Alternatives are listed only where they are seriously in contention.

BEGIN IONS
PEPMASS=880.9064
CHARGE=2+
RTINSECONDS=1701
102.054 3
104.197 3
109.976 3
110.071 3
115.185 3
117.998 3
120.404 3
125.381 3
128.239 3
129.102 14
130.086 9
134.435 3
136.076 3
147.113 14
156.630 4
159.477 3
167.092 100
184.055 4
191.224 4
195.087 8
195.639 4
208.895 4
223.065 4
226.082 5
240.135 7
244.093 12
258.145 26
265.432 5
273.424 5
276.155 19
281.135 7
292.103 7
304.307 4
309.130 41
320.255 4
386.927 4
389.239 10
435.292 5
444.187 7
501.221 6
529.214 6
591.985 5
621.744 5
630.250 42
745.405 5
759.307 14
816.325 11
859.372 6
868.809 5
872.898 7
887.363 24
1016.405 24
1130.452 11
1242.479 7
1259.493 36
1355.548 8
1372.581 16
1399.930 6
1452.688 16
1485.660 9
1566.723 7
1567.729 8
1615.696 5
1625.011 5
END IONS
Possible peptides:
* H[Carbamidomethyl]NGYTEGAENELIEK | 90%
Mods: carbamidomethylation on H1; Molecular formula: C74H113N21O29; Monoisotopic mass: 1759.8013 Da; Mass error: -1.7 ppm; Intensity explained: 73%; Backbone bonds with an ion: 12 of 14; Measured neutral mass: 1759.798 Da; Stretches of unproven order: G3-Y4, T5-E6
Peak assignments: 102.054 is immonium E | 110.071 is immonium H | 129.102 is y_1-H2O | 130.086 is y_1-NH3 | 136.076 is immonium Y | 147.113 is y_1 | 167.092 is a_1 | 226.082 is int(EN-H2O) | 244.093 is int(EN) | 258.145 is y_2-H2O | 276.155 is y_2 | 281.135 is a_2 | 292.103 is b_2-NH3 | 309.130 is b_2 | 389.239 is y_3 | 444.187 is b_8 2+ | 501.221 is a_4 | 529.214 is b_4 | 745.405 is y_6 | 759.307 is b_6 | 816.325 is b_7 | 859.372 is a_8 | 887.363 is b_8 | 1016.405 is b_9 | 1130.452 is b_10 | 1259.493 is b_11 | 1355.548 is b_12-NH3 | 1372.581 is b_12 | 1452.688 is y_13 | 1485.660 is b_13 | 1566.723 is y_14 | 1567.729 is y_14 M+1

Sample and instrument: Species sampled: Prevotella intermedia ATCC 25611 = DSM 20706. The sample: strain: ATCC 25611; medium: brain-heart infusion and tryptic soy broth with hemin, vitamin K and cysteine; time: 24 h growth. Enzyme: trypsin. MS used: Orbitrap Fusion Lumos.